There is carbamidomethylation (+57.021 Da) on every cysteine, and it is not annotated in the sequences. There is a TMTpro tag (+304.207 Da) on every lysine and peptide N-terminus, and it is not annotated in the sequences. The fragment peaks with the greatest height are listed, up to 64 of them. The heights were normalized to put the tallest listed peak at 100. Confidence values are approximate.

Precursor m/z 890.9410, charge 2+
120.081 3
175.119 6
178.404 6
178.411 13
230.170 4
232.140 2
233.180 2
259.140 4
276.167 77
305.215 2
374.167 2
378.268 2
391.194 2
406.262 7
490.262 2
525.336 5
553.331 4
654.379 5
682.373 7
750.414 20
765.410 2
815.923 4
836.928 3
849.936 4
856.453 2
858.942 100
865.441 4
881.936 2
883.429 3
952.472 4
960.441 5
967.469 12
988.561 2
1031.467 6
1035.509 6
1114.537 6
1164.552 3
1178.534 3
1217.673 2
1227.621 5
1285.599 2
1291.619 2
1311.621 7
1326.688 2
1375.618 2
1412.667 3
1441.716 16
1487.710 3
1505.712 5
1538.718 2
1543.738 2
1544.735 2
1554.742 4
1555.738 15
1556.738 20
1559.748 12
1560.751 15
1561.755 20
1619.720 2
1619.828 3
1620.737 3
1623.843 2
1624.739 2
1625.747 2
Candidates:
#1 TFEM(ox)SDFIVDTR (99%)
Mods: oxidation on M4; Chemical formula: C72[13C]7H122N16[15N]2O26S; Calculated mass: 1779.8674 Da; Precursor error: +0.0 ppm; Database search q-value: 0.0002; Source protein: Filamin-B (FLNB, O75369); Measured neutral mass: 1779.867 Da; Residues the ladder does not order: none
Identified fragments:
175.119 y1
276.167 y2
391.194 y3
490.262 y4
750.414 y6
865.441 y7
952.472 y8
1375.618 y11
406.262 b1
553.331 b2
682.373 b3
1031.467 b6
1178.534 b7
1291.619 b8
1505.712 b10
259.140 y2-NH3
374.167 y3-NH3
1035.509 y9-CH4SO
1164.552 y10-CH4SO
1311.621 y11-CH4SO
765.410 b4-CH4SO
967.469 b6-CH4SO
1114.537 b7-CH4SO
1227.621 b8-CH4SO
1326.688 b9-CH4SO
1441.716 b10-CH4SO
1487.710 b10-H2O
378.268 a1
525.336 a2
654.379 a3
858.942 precursor-CH4SO 2+
881.936 precursor-H2O 2+
120.081 F immonium
305.215 intact tag

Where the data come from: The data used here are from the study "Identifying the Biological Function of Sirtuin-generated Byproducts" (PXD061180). The sample comes from Homo sapiens. The sample: strain: HCT116; material: cell lysate; extract: soluble fraction after 48-58 °C heat gradient; multiplexed treatments: water control, O-acetyl-ADP-ribose, ADP-ribose, nicotinamide, NAD, AMP (1 mM each). Proteins were proteolysed with trypsin. Spectra from Orbitrap Fusion Lumos, fragmentation method HCD.